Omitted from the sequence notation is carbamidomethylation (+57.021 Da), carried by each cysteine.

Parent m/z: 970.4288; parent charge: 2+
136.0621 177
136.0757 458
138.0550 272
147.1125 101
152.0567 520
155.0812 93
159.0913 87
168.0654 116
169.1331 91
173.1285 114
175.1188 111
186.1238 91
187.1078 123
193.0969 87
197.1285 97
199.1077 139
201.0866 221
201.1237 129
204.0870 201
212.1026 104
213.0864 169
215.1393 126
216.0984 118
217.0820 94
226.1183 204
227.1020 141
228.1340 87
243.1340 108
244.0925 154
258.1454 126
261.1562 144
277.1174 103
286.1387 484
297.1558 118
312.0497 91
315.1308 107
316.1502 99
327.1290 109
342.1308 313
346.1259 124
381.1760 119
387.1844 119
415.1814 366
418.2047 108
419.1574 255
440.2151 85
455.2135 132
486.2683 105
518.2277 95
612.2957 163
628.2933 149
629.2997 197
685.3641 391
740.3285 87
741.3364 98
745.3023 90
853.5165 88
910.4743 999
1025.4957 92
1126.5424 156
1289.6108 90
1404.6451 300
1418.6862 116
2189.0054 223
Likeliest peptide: DGYTVDYTDPQPGLEGGR
Confidence: 90%
Modifications: none
Monoisotopic mass: 1938.8595 Da
Precursor mass error: -8.5 ppm
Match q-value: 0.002
Organism: Mus musculus
Ions assigned:
136.0757: imm. Y
175.1188: y1
244.0925: internal-EGG
316.1502: internal-TVD
418.2047: y4
419.1574: b4-H2O
518.2277: b5-H2O
685.3641: y7
910.4743: y9
1025.4957: y10
1126.5424: y11
1289.6108: y12
1404.6451: y13

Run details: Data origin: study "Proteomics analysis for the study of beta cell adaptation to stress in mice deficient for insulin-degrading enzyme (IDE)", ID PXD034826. Biological source: Mus musculus. Sample conditions: strain: NOD; material: pancreatic islets. Digested with trypsin. The measurements were made on timsTOF. Fragments with a clear isotope pattern were recalculated as singly charged ions.